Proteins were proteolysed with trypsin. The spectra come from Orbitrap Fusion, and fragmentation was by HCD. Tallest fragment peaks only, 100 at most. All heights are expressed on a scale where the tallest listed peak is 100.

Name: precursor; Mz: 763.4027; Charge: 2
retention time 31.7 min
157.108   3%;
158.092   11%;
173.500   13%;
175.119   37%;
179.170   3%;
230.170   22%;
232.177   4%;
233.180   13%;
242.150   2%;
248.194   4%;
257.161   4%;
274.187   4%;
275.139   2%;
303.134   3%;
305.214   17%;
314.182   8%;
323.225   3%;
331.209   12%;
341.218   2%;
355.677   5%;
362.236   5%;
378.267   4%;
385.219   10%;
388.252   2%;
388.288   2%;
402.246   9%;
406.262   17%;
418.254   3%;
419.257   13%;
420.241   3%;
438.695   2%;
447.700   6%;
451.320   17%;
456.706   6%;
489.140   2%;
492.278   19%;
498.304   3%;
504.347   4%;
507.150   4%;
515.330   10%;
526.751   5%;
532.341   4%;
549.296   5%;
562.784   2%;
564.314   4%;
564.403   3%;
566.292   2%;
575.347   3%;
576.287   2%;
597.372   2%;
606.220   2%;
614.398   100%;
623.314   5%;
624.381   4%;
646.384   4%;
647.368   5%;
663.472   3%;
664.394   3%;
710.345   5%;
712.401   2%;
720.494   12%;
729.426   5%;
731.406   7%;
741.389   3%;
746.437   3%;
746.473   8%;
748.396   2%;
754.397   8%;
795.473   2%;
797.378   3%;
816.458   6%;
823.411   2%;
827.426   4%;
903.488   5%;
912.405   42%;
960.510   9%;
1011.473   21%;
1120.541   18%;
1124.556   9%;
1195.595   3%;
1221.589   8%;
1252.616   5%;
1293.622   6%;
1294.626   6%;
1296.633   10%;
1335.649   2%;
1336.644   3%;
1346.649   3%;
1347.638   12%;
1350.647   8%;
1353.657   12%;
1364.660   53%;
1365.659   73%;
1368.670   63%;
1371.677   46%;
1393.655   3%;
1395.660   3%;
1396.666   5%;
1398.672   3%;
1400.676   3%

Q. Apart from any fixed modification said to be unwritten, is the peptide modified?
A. Yes, the peptide is modified: a TMTpro tag on the N-terminus and carbamidomethylation on C2.

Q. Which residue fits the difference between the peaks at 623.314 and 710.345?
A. The gap is 87.031, which matches serine (S), residue mass 87.032.

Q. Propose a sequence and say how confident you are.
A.
- (tmtpro)-TC(cam)GSSDVLAGVR [99%]

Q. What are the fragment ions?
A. 157.108 is y1-18, 158.092 is y1-17, 175.119 is y1, 242.150 is int(LAG), 257.161 is y2-17, 274.187 is y2, 305.214 is cleaved tag, 314.182 is y3-17, 331.209 is y3, 341.218 is int(VLAG), 378.267 is a1, 385.219 is y4-17, 402.246 is y4, 406.262 is b1, 498.304 is y5-17, 515.330 is y5, 566.292 is b2, 597.372 is y6-17, 614.398 is y6, 623.314 is b3, 710.345 is b4, 712.401 is y7-17, 729.426 is y7, 754.397 is precursor-18^2, 797.378 is b5, 816.458 is y8, 903.488 is y9, 912.405 is b6, 960.510 is y10, 1011.473 is b7, 1120.541 is y11, 1124.556 is b8, 1195.595 is b9, 1252.616 is b10